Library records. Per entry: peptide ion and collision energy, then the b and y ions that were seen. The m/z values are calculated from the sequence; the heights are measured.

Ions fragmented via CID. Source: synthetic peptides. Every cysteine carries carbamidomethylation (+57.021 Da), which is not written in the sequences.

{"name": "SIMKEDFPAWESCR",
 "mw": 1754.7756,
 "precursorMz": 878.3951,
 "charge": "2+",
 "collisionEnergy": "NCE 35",
 "peakList": [
  {"mass": 1581.671, "i": 14, "label": "b13"},
  {"mass": 1555.667, "i": 27, "label": "y12"},
  {"mass": 1424.626, "i": 71, "label": "y11"},
  {"mass": 1421.641, "i": 10, "label": "b12"},
  {"mass": 1334.609, "i": 65, "label": "b11"},
  {"mass": 1296.531, "i": 510, "label": "y10"},
  {"mass": 1205.566, "i": 69, "label": "b10"},
  {"mass": 1167.489, "i": 442, "label": "y9"},
  {"mass": 1052.462, "i": 626, "label": "y8"},
  {"mass": 1019.487, "i": 41, "label": "b9"},
  {"mass": 948.450, "i": 21, "label": "b8"},
  {"mass": 905.393, "i": 999, "label": "y7"},
  {"mass": 851.397, "i": 294, "label": "b7"},
  {"mass": 834.879, "i": 42, "label": "y13++"},
  {"mass": 808.341, "i": 79, "label": "y6"},
  {"mass": 791.339, "i": 5, "label": "b13++"},
  {"mass": 778.337, "i": 272, "label": "y12++"},
  {"mass": 737.304, "i": 115, "label": "y5"},
  {"mass": 712.817, "i": 305, "label": "y11++"},
  {"mass": 711.324, "i": 2, "label": "b12++"},
  {"mass": 704.328, "i": 306, "label": "b6"},
  {"mass": 648.769, "i": 2, "label": "y10++"},
  {"mass": 603.287, "i": 6, "label": "b10++"},
  {"mass": 589.301, "i": 118, "label": "b5"},
  {"mass": 584.248, "i": 5, "label": "y9++"},
  {"mass": 551.224, "i": 129, "label": "y4"},
  {"mass": 526.735, "i": 3, "label": "y8++"},
  {"mass": 510.247, "i": 1, "label": "b9++"},
  {"mass": 460.259, "i": 22, "label": "b4"},
  {"mass": 453.200, "i": 4, "label": "y7++"},
  {"mass": 426.202, "i": 4, "label": "b7++"},
  {"mass": 422.182, "i": 106, "label": "y3"},
  {"mass": 335.150, "i": 14, "label": "y2"},
  {"mass": 332.164, "i": 15, "label": "b3"}
]}

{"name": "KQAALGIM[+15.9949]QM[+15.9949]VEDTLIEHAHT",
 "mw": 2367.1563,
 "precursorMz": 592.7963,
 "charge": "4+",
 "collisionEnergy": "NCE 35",
 "peakList": [
  {"mass": 1264.617, "i": 3, "label": "y11"},
  {"mass": 1165.548, "i": 4, "label": "y10"},
  {"mass": 1120.538, "i": 2, "label": "y20++"},
  {"mass": 1104.554, "i": 3, "label": "b10"},
  {"mass": 1056.527, "i": 12, "label": "b19++"},
  {"mass": 1056.509, "i": 12, "label": "y19++"},
  {"mass": 1036.506, "i": 10, "label": "y9"},
  {"mass": 1021.008, "i": 9, "label": "b18++"},
  {"mass": 1020.990, "i": 9, "label": "y18++"},
  {"mass": 985.471, "i": 13, "label": "y17++"},
  {"mass": 957.519, "i": 27, "label": "b9"},
  {"mass": 952.479, "i": 17, "label": "b17++"},
  {"mass": 928.930, "i": 28, "label": "y16++"},
  {"mass": 921.479, "i": 21, "label": "y8"},
  {"mass": 900.419, "i": 21, "label": "y15++"},
  {"mass": 843.877, "i": 999, "label": "y14++"},
  {"mass": 831.415, "i": 50, "label": "b15++"},
  {"mass": 829.460, "i": 308, "label": "b8"},
  {"mass": 820.431, "i": 39, "label": "y7"},
  {"mass": 774.873, "i": 48, "label": "b14++"},
  {"mass": 770.359, "i": 731, "label": "y13++"},
  {"mass": 750.373, "i": 85, "label": "b20+++"},
  {"mass": 724.350, "i": 63, "label": "b13++"},
  {"mass": 707.347, "i": 153, "label": "y6"},
  {"mass": 706.330, "i": 377, "label": "y12++"},
  {"mass": 704.687, "i": 94, "label": "b19+++"},
  {"mass": 704.675, "i": 94, "label": "y19+++"},
  {"mass": 682.425, "i": 552, "label": "b7"},
  {"mass": 666.836, "i": 45, "label": "b12++"},
  {"mass": 657.317, "i": 145, "label": "y17+++"},
  {"mass": 632.812, "i": 583, "label": "y11++"},
  {"mass": 602.315, "i": 43, "label": "b11++"},
  {"mass": 594.263, "i": 12, "label": "y5"},
  {"mass": 583.278, "i": 477, "label": "y10++"},
  {"mass": 569.341, "i": 385, "label": "b6"},
  {"mass": 552.781, "i": 341, "label": "b10++"},
  {"mass": 518.757, "i": 91, "label": "y9++"},
  {"mass": 513.908, "i": 214, "label": "y13+++"},
  {"mass": 512.319, "i": 233, "label": "b5"},
  {"mass": 479.263, "i": 77, "label": "b9++"},
  {"mass": 471.222, "i": 39, "label": "y12+++"},
  {"mass": 465.220, "i": 51, "label": "y4"},
  {"mass": 461.243, "i": 99, "label": "y8++"},
  {"mass": 422.210, "i": 23, "label": "y11+++"},
  {"mass": 415.234, "i": 193, "label": "b8++"},
  {"mass": 410.719, "i": 22, "label": "y7++"},
  {"mass": 399.235, "i": 82, "label": "b4"},
  {"mass": 389.188, "i": 17, "label": "y10+++"},
  {"mass": 354.177, "i": 26, "label": "y6++"},
  {"mass": 346.173, "i": 16, "label": "y9+++"},
  {"mass": 341.716, "i": 69, "label": "b7++"},
  {"mass": 328.198, "i": 52, "label": "b3"},
  {"mass": 328.162, "i": 52, "label": "y3"},
  {"mass": 285.174, "i": 22, "label": "b6++"},
  {"mass": 274.149, "i": 5, "label": "y7+++"},
  {"mass": 257.161, "i": 26, "label": "b2"},
  {"mass": 257.124, "i": 26, "label": "y2"},
  {"mass": 236.454, "i": 3, "label": "y6+++"},
  {"mass": 233.114, "i": 17, "label": "y4++"},
  {"mass": 200.121, "i": 11, "label": "b4++"}
]}

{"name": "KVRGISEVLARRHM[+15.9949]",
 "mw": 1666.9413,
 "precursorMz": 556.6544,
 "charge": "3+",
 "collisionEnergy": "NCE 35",
 "peakList": [
  {"mass": 1209.743, "i": 4, "label": "b11"},
  {"mass": 1053.641, "i": 2, "label": "b10"},
  {"mass": 1027.547, "i": 1, "label": "y8"},
  {"mass": 982.604, "i": 5, "label": "b9"},
  {"mass": 898.504, "i": 1, "label": "y7"},
  {"mass": 869.520, "i": 19, "label": "b8"},
  {"mass": 799.436, "i": 2, "label": "y6"},
  {"mass": 770.452, "i": 204, "label": "b7"},
  {"mass": 770.430, "i": 204, "label": "y13++"},
  {"mass": 751.955, "i": 999, "label": "b13++"},
  {"mass": 720.896, "i": 13, "label": "y12++"},
  {"mass": 686.352, "i": 40, "label": "y5"},
  {"mass": 683.425, "i": 220, "label": "b12++"},
  {"mass": 642.846, "i": 64, "label": "y11++"},
  {"mass": 641.409, "i": 8, "label": "b6"},
  {"mass": 615.314, "i": 32, "label": "y4"},
  {"mass": 614.335, "i": 19, "label": "y10++"},
  {"mass": 605.375, "i": 40, "label": "b11++"},
  {"mass": 557.793, "i": 1, "label": "y9++"},
  {"mass": 527.324, "i": 21, "label": "b10++"},
  {"mass": 514.277, "i": 61, "label": "y8++"},
  {"mass": 459.213, "i": 17, "label": "y3"},
  {"mass": 449.756, "i": 146, "label": "y7++"},
  {"mass": 441.293, "i": 53, "label": "b4"},
  {"mass": 435.264, "i": 32, "label": "b8++"},
  {"mass": 400.221, "i": 5, "label": "y6++"},
  {"mass": 385.730, "i": 22, "label": "b7++"},
  {"mass": 384.272, "i": 17, "label": "b3"},
  {"mass": 343.679, "i": 6, "label": "y5++"},
  {"mass": 321.208, "i": 3, "label": "b6++"},
  {"mass": 308.161, "i": 6, "label": "y4++"},
  {"mass": 303.112, "i": 17, "label": "y2"},
  {"mass": 230.110, "i": 1, "label": "y3++"},
  {"mass": 228.171, "i": 2, "label": "b2"},
  {"mass": 221.150, "i": 4, "label": "b4++"},
  {"mass": 166.053, "i": 94, "label": "y1"}
]}

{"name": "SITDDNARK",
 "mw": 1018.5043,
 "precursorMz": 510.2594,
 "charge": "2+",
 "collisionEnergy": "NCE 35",
 "peakList": [
  {"mass": 932.480, "i": 1, "label": "y8"},
  {"mass": 873.406, "i": 165, "label": "b8"},
  {"mass": 819.396, "i": 641, "label": "y7"},
  {"mass": 718.348, "i": 252, "label": "y6"},
  {"mass": 717.305, "i": 133, "label": "b7"},
  {"mass": 646.268, "i": 186, "label": "b6"},
  {"mass": 603.321, "i": 249, "label": "y5"},
  {"mass": 532.225, "i": 46, "label": "b5"},
  {"mass": 488.294, "i": 494, "label": "y4"},
  {"mass": 466.743, "i": 119, "label": "y8++"},
  {"mass": 437.207, "i": 25, "label": "b8++"},
  {"mass": 417.198, "i": 151, "label": "b4"},
  {"mass": 410.201, "i": 999, "label": "y7++"},
  {"mass": 374.251, "i": 50, "label": "y3"},
  {"mass": 359.678, "i": 39, "label": "y6++"},
  {"mass": 303.214, "i": 169, "label": "y2"},
  {"mass": 302.171, "i": 125, "label": "b3"},
  {"mass": 302.164, "i": 125, "label": "y5++"},
  {"mass": 201.123, "i": 149, "label": "b2"},
  {"mass": 147.113, "i": 23, "label": "y1"}
]}

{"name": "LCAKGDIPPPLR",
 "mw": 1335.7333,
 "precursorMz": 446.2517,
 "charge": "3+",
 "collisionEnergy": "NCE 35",
 "peakList": [
  {"mass": 952.492, "i": 1, "label": "b9"},
  {"mass": 864.494, "i": 1, "label": "y8"},
  {"mass": 855.439, "i": 3, "label": "b8"},
  {"mass": 758.387, "i": 379, "label": "b7"},
  {"mass": 692.445, "i": 11, "label": "y6"},
  {"mass": 645.302, "i": 49, "label": "b6"},
  {"mass": 612.332, "i": 71, "label": "y11++"},
  {"mass": 579.361, "i": 325, "label": "y5"},
  {"mass": 532.317, "i": 149, "label": "y10++"},
  {"mass": 530.276, "i": 10, "label": "b5"},
  {"mass": 525.276, "i": 6, "label": "b10++"},
  {"mass": 496.798, "i": 13, "label": "y9++"},
  {"mass": 482.309, "i": 516, "label": "y4"},
  {"mass": 476.750, "i": 28, "label": "b9++"},
  {"mass": 473.254, "i": 8, "label": "b4"},
  {"mass": 428.223, "i": 338, "label": "b8++"},
  {"mass": 404.240, "i": 17, "label": "y7++"},
  {"mass": 385.256, "i": 116, "label": "y3"},
  {"mass": 379.697, "i": 194, "label": "b7++"},
  {"mass": 346.726, "i": 17, "label": "y6++"},
  {"mass": 345.159, "i": 21, "label": "b3"},
  {"mass": 323.155, "i": 51, "label": "b6++"},
  {"mass": 290.184, "i": 999, "label": "y5++"},
  {"mass": 288.203, "i": 20, "label": "y2"},
  {"mass": 274.122, "i": 42, "label": "b2"},
  {"mass": 265.641, "i": 1, "label": "b5++"},
  {"mass": 241.658, "i": 67, "label": "y4++"},
  {"mass": 237.131, "i": 2, "label": "b4++"},
  {"mass": 193.132, "i": 25, "label": "y3++"},
  {"mass": 175.119, "i": 15, "label": "y1"}
]}

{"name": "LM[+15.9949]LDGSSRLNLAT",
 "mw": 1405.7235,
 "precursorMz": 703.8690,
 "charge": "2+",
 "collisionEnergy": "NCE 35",
 "peakList": [
  {"mass": 1293.647, "i": 1, "label": "y12"},
  {"mass": 1287.673, "i": 19, "label": "b12"},
  {"mass": 1216.635, "i": 104, "label": "b11"},
  {"mass": 1146.611, "i": 342, "label": "y11"},
  {"mass": 1103.551, "i": 218, "label": "b10"},
  {"mass": 1033.527, "i": 174, "label": "y10"},
  {"mass": 989.508, "i": 195, "label": "b9"},
  {"mass": 918.500, "i": 207, "label": "y9"},
  {"mass": 876.424, "i": 132, "label": "b8"},
  {"mass": 861.479, "i": 46, "label": "y8"},
  {"mass": 774.447, "i": 100, "label": "y7"},
  {"mass": 720.323, "i": 10, "label": "b7"},
  {"mass": 687.415, "i": 46, "label": "y6"},
  {"mass": 647.327, "i": 23, "label": "y12++"},
  {"mass": 644.340, "i": 999, "label": "b12++"},
  {"mass": 633.291, "i": 29, "label": "b6"},
  {"mass": 608.821, "i": 983, "label": "b11++"},
  {"mass": 573.809, "i": 46, "label": "y11++"},
  {"mass": 552.279, "i": 487, "label": "b10++"},
  {"mass": 546.259, "i": 20, "label": "b5"},
  {"mass": 531.314, "i": 67, "label": "y5"},
  {"mass": 517.267, "i": 6, "label": "y10++"},
  {"mass": 489.238, "i": 139, "label": "b4"},
  {"mass": 438.716, "i": 10, "label": "b8++"},
  {"mass": 431.243, "i": 1, "label": "y8++"},
  {"mass": 418.230, "i": 16, "label": "y4"},
  {"mass": 374.211, "i": 66, "label": "b3"},
  {"mass": 344.211, "i": 1, "label": "y6++"},
  {"mass": 304.187, "i": 22, "label": "y3"},
  {"mass": 261.127, "i": 126, "label": "b2"}
]}

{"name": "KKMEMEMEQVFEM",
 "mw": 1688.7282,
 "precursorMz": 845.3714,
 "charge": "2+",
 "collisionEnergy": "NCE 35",
 "peakList": [
  {"mass": 1561.641, "i": 22, "label": "y12"},
  {"mass": 1540.684, "i": 5, "label": "b12"},
  {"mass": 1433.546, "i": 14, "label": "y11"},
  {"mass": 1411.642, "i": 131, "label": "b11"},
  {"mass": 1302.505, "i": 8, "label": "y10"},
  {"mass": 1264.573, "i": 372, "label": "b10"},
  {"mass": 1173.463, "i": 13, "label": "y9"},
  {"mass": 1165.505, "i": 122, "label": "b9"},
  {"mass": 1042.422, "i": 24, "label": "y8"},
  {"mass": 1037.446, "i": 129, "label": "b8"},
  {"mass": 913.379, "i": 24, "label": "y7"},
  {"mass": 908.404, "i": 100, "label": "b7"},
  {"mass": 782.339, "i": 39, "label": "y6"},
  {"mass": 781.324, "i": 109, "label": "y12++"},
  {"mass": 777.363, "i": 106, "label": "b6"},
  {"mass": 770.846, "i": 999, "label": "b12++"},
  {"mass": 706.325, "i": 287, "label": "b11++"},
  {"mass": 653.296, "i": 36, "label": "y5"},
  {"mass": 648.321, "i": 72, "label": "b5"},
  {"mass": 632.790, "i": 81, "label": "b10++"},
  {"mass": 583.256, "i": 75, "label": "b9++"},
  {"mass": 525.238, "i": 21, "label": "y4"},
  {"mass": 519.227, "i": 11, "label": "b8++"},
  {"mass": 517.280, "i": 32, "label": "b4"},
  {"mass": 426.169, "i": 69, "label": "y3"},
  {"mass": 389.185, "i": 23, "label": "b6++"},
  {"mass": 388.238, "i": 11, "label": "b3"},
  {"mass": 279.101, "i": 23, "label": "y2"},
  {"mass": 257.197, "i": 9, "label": "b2"}
]}

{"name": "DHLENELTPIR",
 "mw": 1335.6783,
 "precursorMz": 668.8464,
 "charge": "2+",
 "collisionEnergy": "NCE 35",
 "peakList": [
  {"mass": 1162.574, "i": 93, "label": "b10"},
  {"mass": 1084.600, "i": 937, "label": "y9"},
  {"mass": 1049.490, "i": 19, "label": "b9"},
  {"mass": 971.516, "i": 999, "label": "y8"},
  {"mass": 952.437, "i": 403, "label": "b8"},
  {"mass": 851.389, "i": 359, "label": "b7"},
  {"mass": 842.473, "i": 610, "label": "y7"},
  {"mass": 738.305, "i": 241, "label": "b6"},
  {"mass": 728.430, "i": 199, "label": "y6"},
  {"mass": 611.333, "i": 571, "label": "y10++"},
  {"mass": 609.263, "i": 102, "label": "b5"},
  {"mass": 599.388, "i": 388, "label": "y5"},
  {"mass": 581.791, "i": 32, "label": "b10++"},
  {"mass": 542.803, "i": 8, "label": "y9++"},
  {"mass": 525.249, "i": 6, "label": "b9++"},
  {"mass": 495.220, "i": 229, "label": "b4"},
  {"mass": 486.303, "i": 580, "label": "y4"},
  {"mass": 486.261, "i": 580, "label": "y8++"},
  {"mass": 476.722, "i": 2, "label": "b8++"},
  {"mass": 426.198, "i": 5, "label": "b7++"},
  {"mass": 385.256, "i": 749, "label": "y3"},
  {"mass": 366.177, "i": 437, "label": "b3"},
  {"mass": 305.135, "i": 14, "label": "b5++"},
  {"mass": 300.197, "i": 1, "label": "y5++"},
  {"mass": 288.203, "i": 14, "label": "y2"},
  {"mass": 253.093, "i": 610, "label": "b2"}
]}

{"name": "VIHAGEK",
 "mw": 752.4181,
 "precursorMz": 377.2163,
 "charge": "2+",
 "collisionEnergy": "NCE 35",
 "peakList": [
  {"mass": 654.357, "i": 111, "label": "y6"},
  {"mass": 607.320, "i": 81, "label": "b6"},
  {"mass": 541.273, "i": 999, "label": "y5"},
  {"mass": 478.277, "i": 42, "label": "b5"},
  {"mass": 421.256, "i": 18, "label": "b4"},
  {"mass": 404.214, "i": 204, "label": "y4"},
  {"mass": 350.219, "i": 192, "label": "b3"},
  {"mass": 333.177, "i": 309, "label": "y3"},
  {"mass": 327.682, "i": 38, "label": "y6++"},
  {"mass": 276.155, "i": 20, "label": "y2"},
  {"mass": 271.140, "i": 601, "label": "y5++"},
  {"mass": 213.160, "i": 250, "label": "b2"},
  {"mass": 211.132, "i": 44, "label": "b4++"},
  {"mass": 147.113, "i": 53, "label": "y1"}
]}